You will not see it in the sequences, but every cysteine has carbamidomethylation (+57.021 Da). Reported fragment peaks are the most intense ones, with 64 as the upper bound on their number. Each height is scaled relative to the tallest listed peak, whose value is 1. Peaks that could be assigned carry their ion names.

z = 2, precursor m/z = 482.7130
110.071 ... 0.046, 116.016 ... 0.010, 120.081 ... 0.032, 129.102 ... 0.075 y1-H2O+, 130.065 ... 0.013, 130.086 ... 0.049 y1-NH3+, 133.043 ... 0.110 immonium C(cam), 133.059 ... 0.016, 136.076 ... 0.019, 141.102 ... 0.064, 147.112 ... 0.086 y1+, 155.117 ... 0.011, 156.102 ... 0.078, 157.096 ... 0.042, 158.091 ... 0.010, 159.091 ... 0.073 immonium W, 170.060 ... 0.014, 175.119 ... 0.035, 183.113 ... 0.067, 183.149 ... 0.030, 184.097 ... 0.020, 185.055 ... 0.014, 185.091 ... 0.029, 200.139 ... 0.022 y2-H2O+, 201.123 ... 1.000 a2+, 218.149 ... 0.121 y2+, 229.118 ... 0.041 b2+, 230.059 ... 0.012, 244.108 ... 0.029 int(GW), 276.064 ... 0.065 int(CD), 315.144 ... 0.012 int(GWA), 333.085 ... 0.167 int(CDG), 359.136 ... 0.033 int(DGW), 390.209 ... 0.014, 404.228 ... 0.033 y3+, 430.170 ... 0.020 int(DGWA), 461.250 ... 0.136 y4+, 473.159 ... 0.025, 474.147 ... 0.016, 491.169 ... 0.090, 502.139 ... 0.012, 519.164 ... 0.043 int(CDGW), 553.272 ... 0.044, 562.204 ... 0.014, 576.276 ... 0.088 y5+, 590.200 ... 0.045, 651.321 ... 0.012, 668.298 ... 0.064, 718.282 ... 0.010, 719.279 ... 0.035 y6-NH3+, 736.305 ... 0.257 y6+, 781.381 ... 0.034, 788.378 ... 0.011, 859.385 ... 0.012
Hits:
1. DICDGWAK (0.99)
Modifications: only the fixed ones
Molecular formula: C41H61N11O14S
Theoretical neutral mass: 963.4120 Da

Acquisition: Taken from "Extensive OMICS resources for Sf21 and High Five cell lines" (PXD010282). Species listed for the study: Spodoptera frugiperda and Trichoplusia ni. Conditions of this sample: strain: Sf21; material: cells; extract: tryptic peptides, high pH reversed-phase prefractionated; method: MaxQuant Andromeda peak list, HCD FTMS. Proteolytic enzyme: trypsin. Note that fragments of known charge are reported as if singly charged.